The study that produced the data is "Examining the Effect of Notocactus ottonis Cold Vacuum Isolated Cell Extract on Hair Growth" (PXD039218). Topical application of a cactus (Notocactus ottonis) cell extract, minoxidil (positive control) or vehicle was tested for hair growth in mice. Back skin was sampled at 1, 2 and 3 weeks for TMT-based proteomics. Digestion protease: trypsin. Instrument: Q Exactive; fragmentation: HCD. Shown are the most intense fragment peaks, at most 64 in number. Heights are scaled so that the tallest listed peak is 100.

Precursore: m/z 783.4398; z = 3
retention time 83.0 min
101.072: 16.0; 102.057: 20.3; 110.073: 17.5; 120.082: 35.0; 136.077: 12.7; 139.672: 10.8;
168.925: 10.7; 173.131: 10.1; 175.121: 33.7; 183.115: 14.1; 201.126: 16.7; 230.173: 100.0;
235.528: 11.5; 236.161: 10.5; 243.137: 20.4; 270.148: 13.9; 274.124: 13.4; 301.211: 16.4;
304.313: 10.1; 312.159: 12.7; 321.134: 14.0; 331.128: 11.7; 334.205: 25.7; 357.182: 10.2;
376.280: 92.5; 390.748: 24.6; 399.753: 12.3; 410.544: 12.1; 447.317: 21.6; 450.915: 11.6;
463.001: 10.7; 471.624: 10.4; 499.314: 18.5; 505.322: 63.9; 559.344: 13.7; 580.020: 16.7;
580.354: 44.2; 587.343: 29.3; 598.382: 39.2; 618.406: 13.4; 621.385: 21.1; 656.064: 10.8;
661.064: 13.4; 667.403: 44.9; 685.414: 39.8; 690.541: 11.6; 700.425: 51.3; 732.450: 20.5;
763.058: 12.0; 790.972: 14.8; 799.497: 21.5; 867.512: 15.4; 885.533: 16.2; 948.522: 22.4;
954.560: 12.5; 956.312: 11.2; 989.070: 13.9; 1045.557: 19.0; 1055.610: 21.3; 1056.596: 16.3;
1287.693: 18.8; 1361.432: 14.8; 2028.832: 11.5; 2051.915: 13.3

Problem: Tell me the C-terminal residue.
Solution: Lysine, K.

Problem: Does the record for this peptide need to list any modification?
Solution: Yes, the peptide has a TMT 6/10/11-plex tag on the N-terminus, carbamidomethylation on C8 and a TMT 6/10/11-plex tag on K17.

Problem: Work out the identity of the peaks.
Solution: 376.280 = y1; 505.322 = y2; 618.406 = y3; 732.450 = y4; 948.522 = y6; 301.211 = b1; 499.314 = b3; 598.382 = b4; 685.414 = b5; 885.533 = b7; 1045.557 = b8; 1287.693 = b10; 667.403 = b5-H2O; 867.512 = b7-H2O; 331.128 = int. SEN; 357.182 = int. ENL; 102.057 = immonium E; 230.173 = tag ion

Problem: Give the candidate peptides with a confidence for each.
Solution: (+229.16)-APTVSISC(+57.02)LELSENLEK(+229.16) (secure, 99%)

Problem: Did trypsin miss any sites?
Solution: No missed cleavages.

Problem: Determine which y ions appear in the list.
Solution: y1, y2, y3, y4 and y6.

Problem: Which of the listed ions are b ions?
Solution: b1, b3, b4, b5, b7, b8 and b10.